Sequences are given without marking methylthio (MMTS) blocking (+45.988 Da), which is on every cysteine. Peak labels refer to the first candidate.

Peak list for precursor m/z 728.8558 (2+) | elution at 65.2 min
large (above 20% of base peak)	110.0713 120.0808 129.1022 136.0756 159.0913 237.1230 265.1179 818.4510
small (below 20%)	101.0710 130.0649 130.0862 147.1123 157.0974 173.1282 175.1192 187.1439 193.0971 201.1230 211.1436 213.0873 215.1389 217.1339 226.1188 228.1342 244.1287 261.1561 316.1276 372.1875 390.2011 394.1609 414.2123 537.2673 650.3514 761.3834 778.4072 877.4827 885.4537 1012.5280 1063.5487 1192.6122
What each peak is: y1 +K at 147.11; y2 +N at 261.16; y3 +E at 390.20; y4 +F at 537.27; y5 +I at 650.35; y6 +Q at 778.41; y7 +V at 877.48; y8 +W at 1063.55; y9 +E at 1192.61; b2 +TY at 265.12; b3 +E at 394.16; y1-H2O at 129.10; y1-NH3 at 130.09; y2-NH3 at 244.13; y3-H2O at 372.19; y6-NH3 at 761.38; a2 at 237.12; VQ internal at 228.13; EW internal at 316.13; WVQ internal at 414.21; immonium Q at 101.07; immonium F at 120.08; immonium Y at 136.08; immonium W at 159.09
Suggested sequence: TYEWVQIFENK, probability 90%
Modified residues: none
Error: -4.4 ppm
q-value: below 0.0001
Source protein: Galactose-1-phosphate uridylyltransferase (LOC103520353, A0A3Q0JKL2)
Taxon: Diaphorina citri
Order taken from the database: T1-Y2

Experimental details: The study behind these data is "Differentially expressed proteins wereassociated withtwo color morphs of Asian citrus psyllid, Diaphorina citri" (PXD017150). Derived from Diaphorina citri. Proteins were subjected to digestion with trypsin. The measurements were made on Q Exactive.